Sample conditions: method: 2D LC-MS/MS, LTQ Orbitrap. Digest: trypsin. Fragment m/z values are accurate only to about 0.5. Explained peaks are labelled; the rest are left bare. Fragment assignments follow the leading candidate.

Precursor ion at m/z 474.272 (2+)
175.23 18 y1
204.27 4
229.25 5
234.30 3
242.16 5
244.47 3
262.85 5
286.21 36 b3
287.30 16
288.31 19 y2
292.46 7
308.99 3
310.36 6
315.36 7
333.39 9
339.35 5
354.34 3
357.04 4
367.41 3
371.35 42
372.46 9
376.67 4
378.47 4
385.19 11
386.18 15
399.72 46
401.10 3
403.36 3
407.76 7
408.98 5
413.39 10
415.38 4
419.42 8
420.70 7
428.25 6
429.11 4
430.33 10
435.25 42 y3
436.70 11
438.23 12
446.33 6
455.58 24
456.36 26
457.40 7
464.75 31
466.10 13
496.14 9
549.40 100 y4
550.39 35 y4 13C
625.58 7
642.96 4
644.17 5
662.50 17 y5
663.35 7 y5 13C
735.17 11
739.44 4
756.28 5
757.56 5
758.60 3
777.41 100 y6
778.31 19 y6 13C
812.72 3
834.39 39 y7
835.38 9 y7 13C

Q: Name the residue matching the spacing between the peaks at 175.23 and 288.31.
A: Taking the difference yields 113.08, in agreement with leucine or isoleucine (L/I), residue mass 113.08.

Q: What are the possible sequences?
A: LGDINFLR, 99%

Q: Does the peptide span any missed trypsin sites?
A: The peptide contains none.

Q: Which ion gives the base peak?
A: You are looking at y6 at m/z 777.41, which corresponds to the last 6 residues (DINFLR), charge 1+.